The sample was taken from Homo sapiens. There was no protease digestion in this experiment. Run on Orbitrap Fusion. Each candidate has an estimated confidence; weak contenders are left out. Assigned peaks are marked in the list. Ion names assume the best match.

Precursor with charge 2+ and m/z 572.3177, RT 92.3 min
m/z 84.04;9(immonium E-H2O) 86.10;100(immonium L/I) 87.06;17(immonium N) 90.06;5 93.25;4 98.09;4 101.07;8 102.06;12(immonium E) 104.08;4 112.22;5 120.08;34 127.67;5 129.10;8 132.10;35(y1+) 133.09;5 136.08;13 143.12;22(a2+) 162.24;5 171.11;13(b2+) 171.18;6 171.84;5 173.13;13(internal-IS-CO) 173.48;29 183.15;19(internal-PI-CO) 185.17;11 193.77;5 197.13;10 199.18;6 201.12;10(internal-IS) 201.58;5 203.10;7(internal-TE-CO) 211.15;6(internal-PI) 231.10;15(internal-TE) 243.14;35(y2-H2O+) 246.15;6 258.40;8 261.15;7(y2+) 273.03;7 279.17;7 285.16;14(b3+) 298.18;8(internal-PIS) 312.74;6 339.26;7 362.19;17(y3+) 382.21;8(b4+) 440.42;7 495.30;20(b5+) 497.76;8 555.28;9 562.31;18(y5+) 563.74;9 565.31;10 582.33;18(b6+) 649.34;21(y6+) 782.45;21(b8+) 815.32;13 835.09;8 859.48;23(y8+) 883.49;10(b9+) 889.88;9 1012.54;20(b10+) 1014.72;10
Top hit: GLNPISTVTEL
Confidence: 99%
Other candidates: none
Formula: C50H86N12O18
Calculated mass: 1142.6183 Da
Error: +2.2 ppm
Share of listed intensity explained: 63%
Bond coverage: 8 of 10
Taxon: Homo sapiens
Residues the ladder does not order: G1-L2, T7-V8